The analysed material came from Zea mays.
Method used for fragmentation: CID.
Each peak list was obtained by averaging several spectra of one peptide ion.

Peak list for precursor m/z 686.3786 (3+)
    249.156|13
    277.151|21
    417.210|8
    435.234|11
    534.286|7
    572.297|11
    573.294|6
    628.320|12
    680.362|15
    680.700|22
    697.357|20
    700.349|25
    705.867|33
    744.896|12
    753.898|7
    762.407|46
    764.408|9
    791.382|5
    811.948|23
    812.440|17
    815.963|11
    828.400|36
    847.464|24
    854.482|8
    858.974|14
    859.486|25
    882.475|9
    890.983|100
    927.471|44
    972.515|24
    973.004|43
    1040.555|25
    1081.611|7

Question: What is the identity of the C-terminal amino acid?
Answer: Arginine (R)

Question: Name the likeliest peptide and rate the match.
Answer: IYSAVLQELLVQQHLM[+15.9949]R
Reliability: very high, 99%

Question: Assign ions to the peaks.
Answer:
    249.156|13 a(2)+
    277.151|21 b(2)+
    417.210|8 b(4)-H2O+
    435.234|11 unknown
    534.286|7 b(5)+
    572.297|11 y(4)+
    573.294|6 y(4)+ iso1
    628.320|12 unknown
    680.362|15 precursor-H2O+++
    680.700|22 precursor-NH3+++
    697.357|20 y(11)-NH3++
    700.349|25 y(5)+
    705.867|33 y(11)++
    744.896|12 unknown
    753.898|7 y(12)-NH3++
    762.407|46 y(12)++
    764.408|9 y(6)-CH4SO+
    791.382|5 unknown
    811.948|23 b(14)++
    812.440|17 b(14)++ iso1
    815.963|11 unknown
    828.400|36 y(6)+
    847.464|24 y(14)++
    854.482|8 unknown
    858.974|14 y(15)-CH4SO++
    859.486|25 b(15)-H2O++
    882.475|9 y(15)-NH3++
    890.983|100 y(15)++
    927.471|44 y(7)+
    972.515|24 y(16)++
    973.004|43 y(16)++ iso1
    1040.555|25 y(8)+
    1081.611|7 unknown

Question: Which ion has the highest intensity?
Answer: The ion y(15)++ accounts for m/z 890.983: the last 15 residues (SAVLQELLVQQHLMR), charge 2+.

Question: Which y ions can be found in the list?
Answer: y4, y5, y6, y7, y8, y11, y12, y14, y15 and y16.

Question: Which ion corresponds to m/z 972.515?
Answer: That's y(16)++ at m/z 972.515, in other words the last 16 residues (YSAVLQELLVQQHLMR), charge 2+.